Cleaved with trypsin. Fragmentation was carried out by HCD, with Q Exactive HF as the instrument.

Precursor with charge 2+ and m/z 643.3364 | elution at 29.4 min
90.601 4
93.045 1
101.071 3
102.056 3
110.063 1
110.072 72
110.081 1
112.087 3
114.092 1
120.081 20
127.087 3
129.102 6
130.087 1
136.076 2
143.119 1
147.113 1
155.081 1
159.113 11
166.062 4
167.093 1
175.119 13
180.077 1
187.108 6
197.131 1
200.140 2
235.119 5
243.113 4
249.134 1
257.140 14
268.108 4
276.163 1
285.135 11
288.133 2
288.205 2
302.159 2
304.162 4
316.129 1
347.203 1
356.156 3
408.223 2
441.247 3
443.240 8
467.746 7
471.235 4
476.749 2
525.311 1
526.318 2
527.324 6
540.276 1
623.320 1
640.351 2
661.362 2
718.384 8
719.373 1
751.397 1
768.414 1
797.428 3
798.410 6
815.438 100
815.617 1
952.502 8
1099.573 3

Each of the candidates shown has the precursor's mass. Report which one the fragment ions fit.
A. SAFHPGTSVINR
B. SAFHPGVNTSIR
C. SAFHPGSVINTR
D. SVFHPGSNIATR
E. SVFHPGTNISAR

SVFHPGSNIATR, choice D. Matches (b and y ions) = 1 for A, 2 for B, 2 for C, 12 for D and 10 for E.

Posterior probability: 99%
Assigned peaks:
H immonium 110.072
R-NH3 immonium 112.087
F immonium 120.081
internal PG-CO 127.087
internal PG 155.081
a2 159.113
y1 175.119
b2 187.108
internal HP 235.119
internal FH-CO 257.140
y2 276.163
internal FH 285.135
y3 347.203
internal PGSN 356.156
y8++ 408.223
a4 443.240
y9-H2O++ 467.746
b4 471.235
y9++ 476.749
internal PGSNIA 540.276
y6 661.362
y7 718.384
y8-H2O 797.428
y8-NH3 798.410
y8 815.438
y9 952.502
y10 1099.573